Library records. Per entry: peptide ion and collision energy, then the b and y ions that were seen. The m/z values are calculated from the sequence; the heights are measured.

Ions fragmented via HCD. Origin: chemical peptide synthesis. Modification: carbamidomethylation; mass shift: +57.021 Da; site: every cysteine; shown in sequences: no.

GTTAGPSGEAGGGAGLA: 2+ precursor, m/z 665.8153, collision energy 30
• 159.076 — 8 b(2)
• 203.139 — 39 y(2)
• 260.124 — 5 b(3)
• 260.160 — 14 y(3)
• 331.161 — 13 b(4)
• 388.183 — 13 b(5)
• 445.241 — 5 y(6)
• 502.262 — 11 y(7)
• 572.267 — 7 b(7)
• 573.299 — 17 y(8)
• 629.289 — 6 b(8)
• 758.332 — 13 b(9)
• 759.363 — 6 y(10)
• 829.369 — 11 b(10)
• 943.448 — 22 y(12)
• 1000.433 — 50 b(13)
• 1000.469 — 50 y(13)
• 1071.470 — 16 b(14)
• 1128.492 — 100 b(15)

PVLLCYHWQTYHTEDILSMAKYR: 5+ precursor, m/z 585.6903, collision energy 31
• 175.119 — 32 y(1)
• 197.128 — 95 b(2)
• 233.642 — 5 y(3)++
• 269.161 — 15 y(4)++
• 310.213 — 56 b(3)
• 334.681 — 18 y(5)++
• 338.182 — 33 y(2)
• 378.197 — 26 y(6)++
• 423.297 — 21 b(4)
• 434.739 — 14 y(7)++
• 442.228 — 7 b(7)++
• 466.277 — 50 y(3)
• 488.582 — 8 y(12)+++
• 491.281 — 9 y(8)++
• 537.314 — 95 y(4)
• 548.795 — 12 y(9)++
• 599.297 — 10 b(9)++
• 613.316 — 13 y(10)++
• 648.630 — 48 b(15)+++
• 649.821 — 7 b(10)++
• 663.840 — 22 y(11)++
• 668.355 — 49 y(5)
• 681.332 — 13 y(16)+++
• 686.324 — 10 b(16)+++
• 727.018 — 13 y(17)+++
• 732.369 — 21 y(12)++
• 746.391 — 6 b(6)
• 755.387 — 100 y(6)
• 781.372 — 15 y(18)+++
• 813.901 — 6 y(13)++
• 834.716 — 32 y(19)+++
• 864.425 — 5 y(14)++
• 868.471 — 32 y(7)
• 872.411 — 24 y(20)+++
• 883.449 — 5 b(7)
• 917.442 — 13 b(22)+++
• 928.454 — 11 y(15)++
• 972.441 — 17 b(15)++
• 981.555 — 5 y(8)
• 1021.494 — 10 y(16)++
• 1028.983 — 8 b(16)++
• 1096.582 — 6 y(9)
• 1225.625 — 5 y(10)
• 1326.672 — 6 y(11)

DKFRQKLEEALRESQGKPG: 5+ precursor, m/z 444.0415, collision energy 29
• 173.092 — 100 y(2)
• 179.608 — 1 y(4)++
• 243.637 — 1 y(5)++
• 244.129 — 5 b(2)
• 274.153 — 2 b(4)++
• 301.187 — 2 y(3)
• 306.184 — 2 b(7)+++
• 338.182 — 3 b(5)++
• 349.198 — 6 b(8)+++
• 358.208 — 19 y(4)
• 392.212 — 7 b(9)+++
• 402.230 — 11 b(6)++
• 415.891 — 3 b(10)+++
• 429.725 — 12 y(8)++
• 458.772 — 10 b(7)++
• 486.267 — 31 y(5)
• 521.786 — 35 y(10)++
• 523.293 — 13 b(8)++
• 548.634 — 4 b(13)+++
• 577.644 — 24 b(14)+++
• 586.307 — 18 y(11)++
• 587.814 — 11 b(9)++
• 609.334 — 6 y(16)+++
• 620.331 — 7 b(15)+++
• 623.333 — 8 b(10)++
• 639.338 — 14 b(16)+++
• 650.828 — 3 y(12)++

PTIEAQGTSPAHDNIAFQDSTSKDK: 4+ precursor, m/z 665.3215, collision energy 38
• 147.113 — 24 y(1)
• 199.108 — 59 b(2)
• 262.140 — 18 y(2)
• 312.192 — 17 b(3)
• 333.177 — 5 y(6)++
• 390.235 — 13 y(3)
• 390.690 — 5 y(7)++
• 441.234 — 33 b(4)
• 477.267 — 25 y(4)
• 512.271 — 21 b(5)
• 528.254 — 7 y(9)++
• 578.314 — 19 y(5)
• 595.794 — 4 b(12)++
• 620.314 — 8 y(11)++
• 640.330 — 12 b(6)
• 653.307 — 15 b(13)++
• 665.346 — 100 y(6)
• 697.352 — 6 b(7)
• 710.329 — 47 b(14)++
• 766.871 — 12 b(15)++
• 780.373 — 58 y(7)
• 802.389 — 13 b(16)++
• 803.379 — 8 y(14)++
• 887.424 — 9 y(16)++
• 908.432 — 21 y(8)
• 1055.500 — 22 y(9)
• 1126.537 — 11 y(10)

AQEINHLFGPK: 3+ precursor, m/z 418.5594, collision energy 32
• 147.113 — 27 y(1)
• 200.103 — 47 b(2)
• 244.166 — 56 y(2)
• 301.187 — 81 y(3)
• 329.146 — 7 b(3)
• 349.703 — 39 y(6)++
• 406.724 — 59 y(7)++
• 448.255 — 100 y(4)
• 463.266 — 22 y(8)++
• 527.788 — 17 y(9)++
• 561.340 — 79 y(5)
• 693.331 — 2 b(6)
• 698.398 — 53 y(6)
• 812.441 — 67 y(7)
• 925.525 — 12 y(8)
• 1054.568 — 2 y(9)

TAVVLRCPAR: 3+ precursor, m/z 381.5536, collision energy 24
• 173.092 — 12 b(2)
• 175.119 — 3 y(1)
• 272.160 — 1 b(3)
• 330.174 — 1 y(5)++
• 343.209 — 1 y(3)
• 371.229 — 1 b(4)
• 386.716 — 8 y(6)++
• 436.250 — 31 y(7)++
• 485.784 — 100 y(8)++
• 503.239 — 2 y(4)
• 521.303 — 35 y(9)++

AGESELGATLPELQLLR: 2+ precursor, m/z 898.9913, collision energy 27
• 129.066 — 2 b(2)
• 175.119 — 5 y(1)
• 258.108 — 4 b(3)
• 288.203 — 3 y(2)
• 345.140 — 4 b(4)
• 401.287 — 3 y(3)
• 474.183 — 12 b(5)
• 529.346 — 3 y(4)
• 587.267 — 11 b(6)
• 642.430 — 5 y(5)
• 644.289 — 6 b(7)
• 715.326 — 10 b(8)
• 771.472 — 2 y(6)
• 816.373 — 6 b(9)
• 868.525 — 100 y(7)
• 929.457 — 4 b(10)
• 981.609 — 29 y(8)
• 1082.657 — 49 y(9)
• 1153.694 — 24 y(10)
• 1210.715 — 84 y(11)
• 1323.799 — 28 y(12)
• 1452.842 — 5 y(13)

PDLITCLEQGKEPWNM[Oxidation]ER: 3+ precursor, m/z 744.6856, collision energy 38
• 175.119 — 17 y(1)
• 213.087 — 100 b(2)
• 304.162 — 2 y(2)
• 326.171 — 54 b(3)
• 376.163 — 2 y(5)++
• 424.690 — 2 y(6)++
• 439.255 — 6 b(4)
• 540.303 — 2 b(5)
• 565.240 — 6 y(4)
• 700.333 — 3 b(6)
• 751.319 — 4 y(5)
• 766.862 — 2 y(12)++
• 846.877 — 3 y(13)++
• 848.372 — 33 y(6)
• 897.401 — 3 y(14)++
• 942.460 — 2 b(8)
• 977.415 — 8 y(7)
• 1105.510 — 4 y(8)
• 1162.531 — 9 y(9)
• 1290.590 — 3 y(10)

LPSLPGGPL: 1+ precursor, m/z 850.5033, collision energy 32
• 211.144 — 5 b(2)
• 229.155 — 23 y(2)
• 286.176 — 15 y(3)
• 298.176 — 19 b(3)
• 343.198 — 6 y(4)
• 411.260 — 6 b(4)
• 440.250 — 100 y(5)
• 508.313 — 1 b(5)
• 553.334 — 7 y(6)
• 565.334 — 2 b(6)
• 622.356 — 4 b(7)
• 719.409 — 1 b(8)
• 737.419 — 5 y(8)

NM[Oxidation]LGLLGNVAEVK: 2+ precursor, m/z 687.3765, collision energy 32
• 147.113 — 9 y(1)
• 246.181 — 13 y(2)
• 262.086 — 100 b(2)
• 375.170 — 15 b(3)
• 375.224 — 6 y(3)
• 432.191 — 18 b(4)
• 446.261 — 16 y(4)
• 545.275 — 5 b(5)
• 545.329 — 2 y(5)
• 630.355 — 2 y(12)++
• 658.359 — 2 b(6)
• 659.372 — 7 y(6)
• 715.381 — 1 b(7)
• 716.394 — 50 y(7)
• 829.478 — 38 y(8)
• 928.492 — 1 b(9)
• 942.562 — 13 y(9)
• 999.583 — 52 y(10)
• 1112.667 — 33 y(11)
• 1227.640 — 1 b(12)
• 1259.703 — 1 y(12)

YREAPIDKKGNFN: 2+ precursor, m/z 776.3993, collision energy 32
• 133.061 — 9 y(1)
• 320.172 — 13 b(2)
• 449.214 — 11 b(3)
• 520.251 — 37 b(4)
• 551.306 — 32 b(9)++
• 579.289 — 37 y(5)
• 579.817 — 15 b(10)++
• 636.838 — 44 b(11)++
• 707.383 — 27 y(6)
• 710.373 — 97 b(12)++
• 730.388 — 36 b(6)
• 845.415 — 100 b(7)
• 973.510 — 45 b(8)
• 1101.605 — 30 b(9)

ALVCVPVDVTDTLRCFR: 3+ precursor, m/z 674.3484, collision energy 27
• 185.128 — 21 b(2)
• 284.197 — 6 b(3)
• 426.729 — 1 y(6)++
• 444.228 — 7 b(4)
• 543.296 — 4 b(5)
• 584.301 — 5 y(9)++
• 691.348 — 3 y(11)++
• 739.875 — 100 y(12)++
• 789.409 — 26 y(13)++
• 869.424 — 59 y(14)++
• 918.958 — 25 y(15)++

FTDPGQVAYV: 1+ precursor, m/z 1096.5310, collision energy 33
• 281.150 — 16 y(2)
• 352.187 — 13 y(3)
• 364.150 — 50 b(3)
• 518.225 — 28 b(5)
• 646.283 — 100 b(6)
• 733.388 — 63 y(7)
• 745.352 — 98 b(7)
• 816.389 — 75 b(8)